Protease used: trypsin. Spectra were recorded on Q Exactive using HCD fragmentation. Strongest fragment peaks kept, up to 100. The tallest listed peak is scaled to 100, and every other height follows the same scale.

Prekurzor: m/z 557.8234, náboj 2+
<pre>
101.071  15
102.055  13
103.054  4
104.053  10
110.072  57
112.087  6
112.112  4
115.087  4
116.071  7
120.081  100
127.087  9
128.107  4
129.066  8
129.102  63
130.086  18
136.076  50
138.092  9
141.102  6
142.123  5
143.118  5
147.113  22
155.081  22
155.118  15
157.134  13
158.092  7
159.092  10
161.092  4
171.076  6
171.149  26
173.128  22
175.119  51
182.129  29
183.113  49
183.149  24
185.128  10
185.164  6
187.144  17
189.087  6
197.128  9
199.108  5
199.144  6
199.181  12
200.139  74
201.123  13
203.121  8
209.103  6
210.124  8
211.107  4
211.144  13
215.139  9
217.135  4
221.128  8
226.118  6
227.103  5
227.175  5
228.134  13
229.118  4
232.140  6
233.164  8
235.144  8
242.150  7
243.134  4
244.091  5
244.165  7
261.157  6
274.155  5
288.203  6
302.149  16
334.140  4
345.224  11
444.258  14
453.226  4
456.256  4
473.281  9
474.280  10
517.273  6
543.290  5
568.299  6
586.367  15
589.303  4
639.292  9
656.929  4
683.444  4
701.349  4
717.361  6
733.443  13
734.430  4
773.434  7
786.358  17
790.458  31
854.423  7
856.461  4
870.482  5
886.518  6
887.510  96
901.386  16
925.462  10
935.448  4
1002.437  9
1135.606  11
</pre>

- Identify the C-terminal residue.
  R, that is, arginine.

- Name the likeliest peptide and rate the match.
  1) QVPGFLQLGR, 99%

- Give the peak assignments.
  175.119: y1, 232.140: y2, 345.224: y3, 473.281: y4, 586.367: y5, 790.458: y7, 887.510: y8, 444.258: y8^2+, 228.134: b2, 158.092: y1-NH3, 456.256: y4-NH3, 773.434: y7-NH3, 870.482: y8-NH3, 210.124: b2-H2O, 211.107: b2-NH3, 101.071: a1, 200.139: a2, 302.149: internal PGF, 543.290: internal PGFLQ, 112.087: immonium R-NH3, 120.081: immonium F
Likely interfering peptide: ITDFGEFMR [z=2] - 215.139: b2, 453.226: y3, 639.292: y5, 786.358: y6, 901.386: y7, 1002.437: y8